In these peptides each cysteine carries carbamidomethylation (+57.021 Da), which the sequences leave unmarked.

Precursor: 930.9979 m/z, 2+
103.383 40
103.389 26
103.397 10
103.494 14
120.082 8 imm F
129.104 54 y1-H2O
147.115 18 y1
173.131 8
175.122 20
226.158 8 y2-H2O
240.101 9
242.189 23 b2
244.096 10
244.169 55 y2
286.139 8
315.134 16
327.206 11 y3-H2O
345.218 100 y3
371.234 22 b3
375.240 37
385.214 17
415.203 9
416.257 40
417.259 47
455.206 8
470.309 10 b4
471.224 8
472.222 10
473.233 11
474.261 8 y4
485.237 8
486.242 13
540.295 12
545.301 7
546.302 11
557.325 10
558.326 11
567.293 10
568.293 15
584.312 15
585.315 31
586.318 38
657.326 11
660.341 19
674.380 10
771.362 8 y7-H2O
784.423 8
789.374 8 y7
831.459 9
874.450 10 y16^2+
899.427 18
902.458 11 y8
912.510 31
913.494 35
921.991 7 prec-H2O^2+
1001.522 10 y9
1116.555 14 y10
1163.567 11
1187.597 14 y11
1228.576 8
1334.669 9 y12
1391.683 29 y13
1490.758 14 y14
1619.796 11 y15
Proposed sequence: LKEVGFADVLEADETPK (almost certain, 98%)
PTMs: none
Chemical formula: C83H133N19O29
Calculated mass: 1859.9517 Da
Error: +15.9 ppm
Explained intensity: 40%
Backbone bonds with an ion: 14 of 16
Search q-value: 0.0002
Precursor neutral mass: 1859.981 Da

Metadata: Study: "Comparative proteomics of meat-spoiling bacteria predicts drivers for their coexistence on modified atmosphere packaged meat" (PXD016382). Proteins were digested with trypsin. Data were collected with HCD fragmentation on Q Exactive HF-X.